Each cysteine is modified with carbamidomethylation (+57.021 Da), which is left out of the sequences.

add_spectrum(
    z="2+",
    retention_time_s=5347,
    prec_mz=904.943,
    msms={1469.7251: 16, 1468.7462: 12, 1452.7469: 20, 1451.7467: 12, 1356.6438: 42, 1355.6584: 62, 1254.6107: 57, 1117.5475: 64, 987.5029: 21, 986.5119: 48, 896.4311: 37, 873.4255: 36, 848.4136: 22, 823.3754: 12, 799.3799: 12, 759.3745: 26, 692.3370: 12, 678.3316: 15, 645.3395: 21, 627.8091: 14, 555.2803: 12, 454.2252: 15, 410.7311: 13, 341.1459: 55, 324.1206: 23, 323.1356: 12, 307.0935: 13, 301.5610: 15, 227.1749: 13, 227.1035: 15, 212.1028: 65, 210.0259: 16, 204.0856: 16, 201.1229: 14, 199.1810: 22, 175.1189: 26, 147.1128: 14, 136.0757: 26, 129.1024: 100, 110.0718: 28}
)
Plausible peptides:
1) NPEITHMLNNPELMR | 99%
Modified residues: none; Explained intensity: 60%; Bonds covered: 9 of 14; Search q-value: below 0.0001; Source protein: Ubiquilin (DPMN_143513, A0A9D4GGE4); Position in protein: 60-74; Measured neutral mass: 1807.871 Da
Peak annotations:
- y1 +R, 175.1189
- y5, 645.3395
- y7 +NN, 873.4255
- y8 +L, 986.5119
- y9 +M, 1117.5475
- y10 +H, 1254.6107
- y10(2+), 627.8091
- y11 +T, 1355.6584
- y11(2+), 678.3316
- y12 +I, 1468.7462
- b2 +NP, 212.1028
- b3 +E, 341.1459
- b4 +I, 454.2252
- b5 +T, 555.2803
- b6 +H, 692.3370
- b7 +M, 823.3754
- b3-H2O, 323.1356
- b3-NH3, 324.1206
- precursor-NH3(2+), 896.4311
- internal PE, 227.1035
- imm. H, 110.0718

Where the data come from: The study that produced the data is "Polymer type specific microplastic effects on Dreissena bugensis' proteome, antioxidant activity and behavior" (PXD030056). organism=Dreissena rostriformis bugensis. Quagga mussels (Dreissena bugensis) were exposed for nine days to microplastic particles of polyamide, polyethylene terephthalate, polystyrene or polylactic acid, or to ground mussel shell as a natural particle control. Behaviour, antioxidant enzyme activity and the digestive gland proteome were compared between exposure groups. Recorded for this sample: material: digestive gland. Digestion of the proteins employed trypsin. Data acquired on Q Exactive HF-X.